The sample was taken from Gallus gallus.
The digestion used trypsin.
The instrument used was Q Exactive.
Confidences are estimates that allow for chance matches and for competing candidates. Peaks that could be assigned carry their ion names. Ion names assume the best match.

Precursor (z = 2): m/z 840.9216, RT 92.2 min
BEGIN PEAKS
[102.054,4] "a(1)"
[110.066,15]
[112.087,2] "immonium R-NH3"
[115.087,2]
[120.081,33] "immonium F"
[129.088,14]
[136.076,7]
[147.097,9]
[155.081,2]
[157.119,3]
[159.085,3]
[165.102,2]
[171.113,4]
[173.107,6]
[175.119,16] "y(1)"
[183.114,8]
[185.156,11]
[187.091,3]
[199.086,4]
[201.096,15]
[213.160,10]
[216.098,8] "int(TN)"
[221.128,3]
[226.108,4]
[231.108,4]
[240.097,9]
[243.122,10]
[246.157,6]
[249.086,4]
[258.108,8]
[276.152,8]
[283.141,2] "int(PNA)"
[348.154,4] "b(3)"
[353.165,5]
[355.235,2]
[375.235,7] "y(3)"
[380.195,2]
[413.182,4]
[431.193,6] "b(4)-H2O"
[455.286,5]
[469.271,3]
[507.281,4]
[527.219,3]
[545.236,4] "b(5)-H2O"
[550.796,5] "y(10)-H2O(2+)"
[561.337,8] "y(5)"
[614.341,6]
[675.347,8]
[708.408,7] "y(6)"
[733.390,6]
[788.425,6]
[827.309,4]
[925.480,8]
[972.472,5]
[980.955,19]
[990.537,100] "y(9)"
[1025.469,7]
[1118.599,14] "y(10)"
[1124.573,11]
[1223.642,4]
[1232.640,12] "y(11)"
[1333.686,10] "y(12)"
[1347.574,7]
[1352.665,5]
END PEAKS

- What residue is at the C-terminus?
  Arginine, symbol R.

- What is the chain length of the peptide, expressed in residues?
  15 residues long.

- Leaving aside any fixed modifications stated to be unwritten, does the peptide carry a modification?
  None to report.

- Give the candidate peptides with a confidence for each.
  EAFTNQPNAFSVVTR
ID confidence: 99%

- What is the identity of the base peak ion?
  m/z 990.537 is labelled y(9), which refers to the last 9 residues (PNAFSVVTR), charge 1+.

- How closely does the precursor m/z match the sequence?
  Since the calculated m/z is 840.9206, the error works out to +1.1 ppm.

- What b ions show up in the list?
  b3.

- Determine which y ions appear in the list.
  y1, y3, y5, y6, y9, y10, y11 and y12.